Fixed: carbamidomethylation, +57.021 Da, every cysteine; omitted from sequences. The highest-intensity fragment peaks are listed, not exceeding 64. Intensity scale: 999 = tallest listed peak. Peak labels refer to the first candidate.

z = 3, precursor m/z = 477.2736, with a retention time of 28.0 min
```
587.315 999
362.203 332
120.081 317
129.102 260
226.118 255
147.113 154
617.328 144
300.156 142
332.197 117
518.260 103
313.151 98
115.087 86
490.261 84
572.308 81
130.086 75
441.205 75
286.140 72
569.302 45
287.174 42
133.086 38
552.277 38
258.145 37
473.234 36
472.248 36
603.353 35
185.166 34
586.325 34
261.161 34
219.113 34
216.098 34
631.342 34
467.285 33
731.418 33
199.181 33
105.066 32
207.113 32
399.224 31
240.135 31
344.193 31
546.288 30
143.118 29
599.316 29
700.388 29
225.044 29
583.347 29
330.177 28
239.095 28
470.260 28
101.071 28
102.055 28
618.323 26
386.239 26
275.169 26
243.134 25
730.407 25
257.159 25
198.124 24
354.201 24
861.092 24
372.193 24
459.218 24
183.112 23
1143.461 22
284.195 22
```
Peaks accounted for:
- 101.07: imm. Q
- 102.06: imm. E
- 120.08: imm. F
- 129.10: a2
- 130.09: y1-NH3
- 147.11: y1
- 198.12: int PQ-CO
- 216.10: int QS
- 219.11: int FA
- 226.12: int PQ
- 243.13: int EL
- 257.16: y2-H2O
- 258.15: a3
- 261.16: int LF
- 275.17: y2
- 286.14: b3
- 300.16: int GEL
- 313.15: int PQS
- 332.20: int LFA
- 344.19: y3-H2O
- 362.20: y3
- 399.22: b4
- 441.21: int PQSQ
- 472.25: y4-H2O
- 473.23: y4-NH3
- 490.26: y4
- 546.29: b5
- 569.30: y5-H2O
- 587.32: y5
- 599.32: b6-H2O
- 617.33: b6
- 730.41: b7
Leading candidate: VGELFALIPQSQK
Match confidence: almost certain, 99%
Molecular formula: C66H108N16O19
Monoisotopic mass: 1428.7977 Da
Bond coverage: 10 of 12
Measured neutral mass: 1428.799 Da
Order not shown by the fragments: V1-E3

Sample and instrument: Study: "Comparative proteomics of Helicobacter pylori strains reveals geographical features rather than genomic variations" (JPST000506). Sample conditions: organism: Helicobacter pylori. Enzymatic digestion was performed using trypsin.